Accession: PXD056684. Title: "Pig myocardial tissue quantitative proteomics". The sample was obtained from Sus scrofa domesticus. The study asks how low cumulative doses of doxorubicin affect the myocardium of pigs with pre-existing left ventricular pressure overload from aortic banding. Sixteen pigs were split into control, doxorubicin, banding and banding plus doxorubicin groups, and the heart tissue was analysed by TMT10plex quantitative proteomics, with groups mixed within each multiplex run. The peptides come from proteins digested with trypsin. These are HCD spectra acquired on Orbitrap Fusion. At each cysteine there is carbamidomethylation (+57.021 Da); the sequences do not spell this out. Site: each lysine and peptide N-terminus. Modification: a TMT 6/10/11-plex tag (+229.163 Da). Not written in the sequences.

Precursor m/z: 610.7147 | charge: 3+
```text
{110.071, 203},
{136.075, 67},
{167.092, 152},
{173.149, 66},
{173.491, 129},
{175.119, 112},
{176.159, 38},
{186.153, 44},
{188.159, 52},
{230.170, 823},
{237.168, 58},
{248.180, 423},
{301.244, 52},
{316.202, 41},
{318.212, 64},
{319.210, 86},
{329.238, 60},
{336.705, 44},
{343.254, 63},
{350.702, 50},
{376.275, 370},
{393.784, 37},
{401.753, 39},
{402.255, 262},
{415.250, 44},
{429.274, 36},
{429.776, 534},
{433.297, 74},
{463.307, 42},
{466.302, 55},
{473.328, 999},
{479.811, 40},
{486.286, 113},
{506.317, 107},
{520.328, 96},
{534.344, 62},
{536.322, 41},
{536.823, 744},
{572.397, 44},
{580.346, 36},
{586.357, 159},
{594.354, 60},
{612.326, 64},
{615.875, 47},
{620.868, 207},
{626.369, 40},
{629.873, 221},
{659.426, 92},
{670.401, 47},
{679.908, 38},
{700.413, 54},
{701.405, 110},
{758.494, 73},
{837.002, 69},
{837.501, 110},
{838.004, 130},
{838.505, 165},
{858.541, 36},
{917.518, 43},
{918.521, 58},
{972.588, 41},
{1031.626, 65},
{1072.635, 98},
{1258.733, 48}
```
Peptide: VKGDVDVSVPK (99%)
Error: -0.4 ppm
Intensity explained: 56%
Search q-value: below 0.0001
Peak annotations:
y2: 473.328
intact tag: 230.170
b6²⁺: 536.823
b4²⁺: 429.776
y1: 376.275
b8²⁺: 629.873
b8-H2O²⁺: 620.868
b7²⁺: 586.357
b6: 1072.635
y4: 659.426
y5: 758.494
b1: 329.238
y2²⁺: 237.168
a1: 301.244
b8: 1258.733
b9-H2O²⁺: 670.401
y3: 572.397
y7: 972.588
b4: 858.541